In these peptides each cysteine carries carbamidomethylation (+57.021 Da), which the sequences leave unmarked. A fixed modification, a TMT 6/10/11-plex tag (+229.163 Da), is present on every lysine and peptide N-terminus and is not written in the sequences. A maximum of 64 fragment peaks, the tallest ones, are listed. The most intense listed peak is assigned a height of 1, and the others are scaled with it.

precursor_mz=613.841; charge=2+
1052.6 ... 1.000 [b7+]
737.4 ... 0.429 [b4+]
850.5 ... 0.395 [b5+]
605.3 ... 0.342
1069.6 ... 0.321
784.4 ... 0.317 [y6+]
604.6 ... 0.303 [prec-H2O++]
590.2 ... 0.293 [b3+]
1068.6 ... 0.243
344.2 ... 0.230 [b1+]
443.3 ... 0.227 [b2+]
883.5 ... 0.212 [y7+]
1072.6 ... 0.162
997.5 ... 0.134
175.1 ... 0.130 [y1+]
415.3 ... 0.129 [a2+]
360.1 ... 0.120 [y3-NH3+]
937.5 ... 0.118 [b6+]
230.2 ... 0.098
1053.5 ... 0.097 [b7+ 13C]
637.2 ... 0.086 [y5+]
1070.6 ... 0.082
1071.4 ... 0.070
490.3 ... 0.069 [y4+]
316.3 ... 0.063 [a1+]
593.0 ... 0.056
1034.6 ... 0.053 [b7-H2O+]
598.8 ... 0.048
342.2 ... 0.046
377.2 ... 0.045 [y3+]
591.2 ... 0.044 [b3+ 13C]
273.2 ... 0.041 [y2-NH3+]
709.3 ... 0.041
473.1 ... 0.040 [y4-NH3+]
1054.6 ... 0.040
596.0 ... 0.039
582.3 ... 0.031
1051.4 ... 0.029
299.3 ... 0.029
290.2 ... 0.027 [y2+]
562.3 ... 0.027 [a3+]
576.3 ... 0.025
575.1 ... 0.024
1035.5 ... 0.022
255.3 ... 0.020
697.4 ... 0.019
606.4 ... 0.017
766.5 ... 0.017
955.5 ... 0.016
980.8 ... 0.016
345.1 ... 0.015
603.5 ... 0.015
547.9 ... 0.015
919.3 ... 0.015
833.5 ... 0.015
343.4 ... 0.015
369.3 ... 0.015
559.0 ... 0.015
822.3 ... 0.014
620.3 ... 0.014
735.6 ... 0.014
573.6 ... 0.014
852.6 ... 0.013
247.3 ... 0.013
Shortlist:
- NVFFLSDR (confidence 0.99)
Modifications: only the fixed ones
Intensity explained: 67%
Cleavages seen: 7 of 7
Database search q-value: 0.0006
Residues the ladder does not order: none

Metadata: In terms of species, the sample is from Paratrimastix pyriformis. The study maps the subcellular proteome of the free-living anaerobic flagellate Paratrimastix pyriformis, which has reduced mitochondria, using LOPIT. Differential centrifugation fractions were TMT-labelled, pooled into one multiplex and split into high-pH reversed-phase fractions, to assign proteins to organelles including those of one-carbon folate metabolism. Sample conditions: material: cells; tmt channels: differential centrifugation subcellular fractions (LOPIT). Cleavage enzyme: trypsin. The mass spectrometer used was Orbitrap Fusion, with CID as the fragmentation method. Low-resolution MS/MS; allow 0.5 m/z on fragment masses.